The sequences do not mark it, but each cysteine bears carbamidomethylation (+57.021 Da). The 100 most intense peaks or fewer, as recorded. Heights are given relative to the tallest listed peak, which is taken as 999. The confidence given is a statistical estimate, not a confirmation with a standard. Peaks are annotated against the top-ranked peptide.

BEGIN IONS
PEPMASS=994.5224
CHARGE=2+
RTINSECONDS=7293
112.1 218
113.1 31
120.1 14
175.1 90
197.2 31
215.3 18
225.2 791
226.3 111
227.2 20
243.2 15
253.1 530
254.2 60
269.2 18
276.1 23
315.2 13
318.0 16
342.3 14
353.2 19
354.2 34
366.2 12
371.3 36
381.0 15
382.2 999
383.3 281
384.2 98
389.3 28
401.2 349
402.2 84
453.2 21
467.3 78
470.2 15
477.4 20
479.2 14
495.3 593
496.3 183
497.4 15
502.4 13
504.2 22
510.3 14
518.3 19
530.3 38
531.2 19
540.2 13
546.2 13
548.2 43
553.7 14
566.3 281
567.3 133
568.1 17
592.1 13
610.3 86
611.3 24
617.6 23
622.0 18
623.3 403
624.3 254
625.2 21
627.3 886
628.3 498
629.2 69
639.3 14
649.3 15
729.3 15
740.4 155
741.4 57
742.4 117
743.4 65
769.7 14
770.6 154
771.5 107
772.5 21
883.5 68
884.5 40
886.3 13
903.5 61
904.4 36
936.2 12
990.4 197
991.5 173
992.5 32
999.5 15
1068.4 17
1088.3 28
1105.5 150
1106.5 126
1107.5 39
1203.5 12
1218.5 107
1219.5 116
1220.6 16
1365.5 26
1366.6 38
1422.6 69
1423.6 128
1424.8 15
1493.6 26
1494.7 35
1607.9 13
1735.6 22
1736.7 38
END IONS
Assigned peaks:
- a1, 112.1
- imm. F, 120.1
- y1, 175.1
- a2, 225.2
- b2, 253.1
- a3, 354.2
- b3, 382.2
- b3 M+1, 383.3
- y3, 401.2
- y3 M+1, 402.2
- a4, 467.3
- b4, 495.3
- b4 M+1, 496.3
- y4, 530.3
- b5-H2O, 548.2
- b5, 566.3
- b5 M+1, 567.3
- b6, 623.3
- y5, 627.3
- y6, 740.4
- y6 M+1, 741.4
- a7, 742.4
- b7, 770.6
- b8, 883.5
- b8 M+1, 884.5
- y7, 903.5
- y7 M+1, 904.4
- y8, 990.4
- y9, 1105.5
- y9 M+1, 1106.5
- y10, 1218.5
- y11, 1365.5
- y12, 1422.6
- y13, 1493.6
Ranking: {"[Delta:H(2)C(2)]-IIELAGFLDSYIPEPER": 0.90}
Calculated monoisotopic mass: 1987.0302 Da | Error: +0.0 ppm | Explained intensity: 72% | Bonds covered: 14 of 16

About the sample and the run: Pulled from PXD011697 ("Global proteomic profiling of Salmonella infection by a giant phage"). Taxonomy: Salmonella phage SPN3US. The sample: material: cells; medium: M9CA medium with glucose. Digested with trypsin. Instrument of acquisition: Orbitrap Fusion Lumos. Fragments were measured at unit resolution, so match them within 0.5 m/z.